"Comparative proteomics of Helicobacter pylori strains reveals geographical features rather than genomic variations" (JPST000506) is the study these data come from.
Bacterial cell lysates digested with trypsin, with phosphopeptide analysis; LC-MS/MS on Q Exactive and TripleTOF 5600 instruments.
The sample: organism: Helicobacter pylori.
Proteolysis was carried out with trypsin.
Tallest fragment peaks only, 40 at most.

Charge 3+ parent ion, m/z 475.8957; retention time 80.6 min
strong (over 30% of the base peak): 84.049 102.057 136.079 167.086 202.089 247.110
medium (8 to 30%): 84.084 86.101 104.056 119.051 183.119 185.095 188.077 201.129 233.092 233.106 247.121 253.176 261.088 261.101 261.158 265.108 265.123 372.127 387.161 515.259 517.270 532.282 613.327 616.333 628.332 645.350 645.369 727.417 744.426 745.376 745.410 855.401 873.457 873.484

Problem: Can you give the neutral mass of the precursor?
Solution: 1424.665 Da, the result of (m/z minus 1.00728) times 3.

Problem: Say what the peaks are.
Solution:
a2 265.123
y2 261.158
y7 873.484
y6 744.426
y4-NH3 515.259
y5-NH3 628.332
y5 645.369
y4 532.282
y6-NH3 727.417

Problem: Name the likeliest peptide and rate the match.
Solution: EYEMEVIRDNK
Match confidence: firm

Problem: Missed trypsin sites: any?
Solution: Cleavage did not occur after R8; the total is 1.